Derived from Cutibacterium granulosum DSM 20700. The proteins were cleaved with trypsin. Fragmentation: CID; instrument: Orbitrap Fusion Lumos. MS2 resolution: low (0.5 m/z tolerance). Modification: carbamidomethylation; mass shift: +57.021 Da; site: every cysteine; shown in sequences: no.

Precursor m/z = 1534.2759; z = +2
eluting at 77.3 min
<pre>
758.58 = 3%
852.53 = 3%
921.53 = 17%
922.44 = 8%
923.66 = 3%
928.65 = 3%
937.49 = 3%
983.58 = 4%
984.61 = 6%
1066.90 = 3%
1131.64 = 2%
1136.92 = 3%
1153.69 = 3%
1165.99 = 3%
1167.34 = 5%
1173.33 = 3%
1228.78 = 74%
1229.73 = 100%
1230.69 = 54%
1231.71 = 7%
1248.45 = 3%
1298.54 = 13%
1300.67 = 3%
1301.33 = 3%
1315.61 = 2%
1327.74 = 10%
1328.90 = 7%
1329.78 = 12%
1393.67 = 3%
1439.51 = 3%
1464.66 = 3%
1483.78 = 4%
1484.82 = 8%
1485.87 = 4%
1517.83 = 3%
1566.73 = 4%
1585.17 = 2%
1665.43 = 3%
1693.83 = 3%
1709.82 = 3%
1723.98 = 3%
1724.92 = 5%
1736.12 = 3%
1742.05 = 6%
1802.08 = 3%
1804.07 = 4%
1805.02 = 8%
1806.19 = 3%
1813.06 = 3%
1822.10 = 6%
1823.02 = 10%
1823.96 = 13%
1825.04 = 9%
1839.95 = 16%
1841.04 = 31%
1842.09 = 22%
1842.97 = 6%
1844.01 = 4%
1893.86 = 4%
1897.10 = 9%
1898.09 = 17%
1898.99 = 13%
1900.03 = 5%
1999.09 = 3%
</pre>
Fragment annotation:
921.53 → y8
1131.64 → y10 +PL
1228.78 → y11 +P
1327.74 → y12 +V
1483.78 → y14 +GV
1897.10 → y18
983.58 → b10
1839.95 → b19
1153.69 → b12-H2O
1566.73 → b16-H2O
1723.98 → b18-NH3
1822.10 → b19-H2O
1823.02 → b19-NH3
922.44 → y8 isotope
1328.90 → y12 isotope
1823.96 → b19-NH3 isotope
Top hit: GDEIAGVIVESTPANMGVVPPLPGFCTAIR
How sure: tentative
Alternative assignments: none close
Measured neutral mass: 3066.537 Da